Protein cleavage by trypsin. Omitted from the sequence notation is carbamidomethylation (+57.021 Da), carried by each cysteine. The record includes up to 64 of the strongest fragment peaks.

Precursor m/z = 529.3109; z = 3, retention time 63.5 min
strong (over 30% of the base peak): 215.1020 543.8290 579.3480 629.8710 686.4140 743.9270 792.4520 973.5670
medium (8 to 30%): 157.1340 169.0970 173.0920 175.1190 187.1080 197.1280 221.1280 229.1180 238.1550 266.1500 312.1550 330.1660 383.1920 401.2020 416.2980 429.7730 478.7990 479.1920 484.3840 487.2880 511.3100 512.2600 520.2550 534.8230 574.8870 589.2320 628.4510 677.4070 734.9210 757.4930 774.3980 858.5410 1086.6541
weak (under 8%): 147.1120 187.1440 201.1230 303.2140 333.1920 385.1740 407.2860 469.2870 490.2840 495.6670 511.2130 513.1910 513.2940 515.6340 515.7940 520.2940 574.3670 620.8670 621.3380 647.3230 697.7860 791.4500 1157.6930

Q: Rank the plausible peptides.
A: VDLTAIDTEVLLKR (very high, 99%)

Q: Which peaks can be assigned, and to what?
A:
173.0920,internal TA
175.1190,y1
187.1080,a2
201.1230,internal DL-28
215.1020,b2
229.1180,internal DL
303.2140,y2
312.1550,internal DLT-18
330.1660,internal DLT
401.2020,internal DLTA
416.2980,y3
429.7730,y7^2+
487.2880,y8^2+
534.8230,y9-18^2+
543.8290,y9^2+
579.3480,y10^2+
620.8670,y11-18^2+
628.4510,y5
629.8710,y11^2+
677.4070,y12-18^2+
686.4140,y12^2+
734.9210,y13-18^2+
743.9270,y13^2+
757.4930,y6
858.5410,y7
973.5670,y8
1086.6541,y9
1157.6930,y10

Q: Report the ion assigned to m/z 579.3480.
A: m/z 579.3480 is assigned as y10^2+, that is, the last 10 residues (AIDTEVLLKR), charge 2+.

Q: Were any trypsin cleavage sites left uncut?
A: Missed after K13; count 1.

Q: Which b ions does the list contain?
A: b2.